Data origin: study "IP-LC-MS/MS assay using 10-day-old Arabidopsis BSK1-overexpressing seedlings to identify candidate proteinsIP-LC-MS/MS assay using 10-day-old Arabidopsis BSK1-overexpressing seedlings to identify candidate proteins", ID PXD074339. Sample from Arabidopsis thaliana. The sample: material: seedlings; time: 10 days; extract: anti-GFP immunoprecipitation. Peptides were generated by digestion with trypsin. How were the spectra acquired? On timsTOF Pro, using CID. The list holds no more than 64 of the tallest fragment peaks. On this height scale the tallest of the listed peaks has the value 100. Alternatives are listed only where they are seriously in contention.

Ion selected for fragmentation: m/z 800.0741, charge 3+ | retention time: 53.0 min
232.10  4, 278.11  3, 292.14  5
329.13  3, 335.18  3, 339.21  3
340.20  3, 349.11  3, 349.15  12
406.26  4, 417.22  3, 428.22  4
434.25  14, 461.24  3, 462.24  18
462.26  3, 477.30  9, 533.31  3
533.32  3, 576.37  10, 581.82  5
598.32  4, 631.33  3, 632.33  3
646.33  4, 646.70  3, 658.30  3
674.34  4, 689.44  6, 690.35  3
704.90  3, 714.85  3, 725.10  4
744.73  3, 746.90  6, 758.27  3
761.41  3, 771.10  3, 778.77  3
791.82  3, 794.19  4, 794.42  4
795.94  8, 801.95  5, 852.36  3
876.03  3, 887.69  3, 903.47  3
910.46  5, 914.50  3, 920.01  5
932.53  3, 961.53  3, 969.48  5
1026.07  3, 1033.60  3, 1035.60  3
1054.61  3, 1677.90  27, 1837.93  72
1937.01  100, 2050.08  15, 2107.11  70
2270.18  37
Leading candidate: GAYGIVC(+57.02)SVLDTETNELVAMKK - 90%
Matched intensity: 75% | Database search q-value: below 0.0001 | Residues whose order the peaks leave open: G1-A2, V9-D11, N15-E16, M20-K22
Explained peaks: b3 (292.14), b4 (349.15), y3 (406.26), a5 (434.25), b5 (462.24), y4 (477.30), y5 (576.37), y10^2 (581.82), y11^2 (632.33), y6 (689.44), y14^2 (795.94), y16-H2O^2 (910.46), y8-H2O (914.50), y8 (932.53), y9 (1033.60), y15 (1677.90), y16 (1837.93), y17 (1937.01), y18 (2050.08), y19 (2107.11), y20 (2270.18)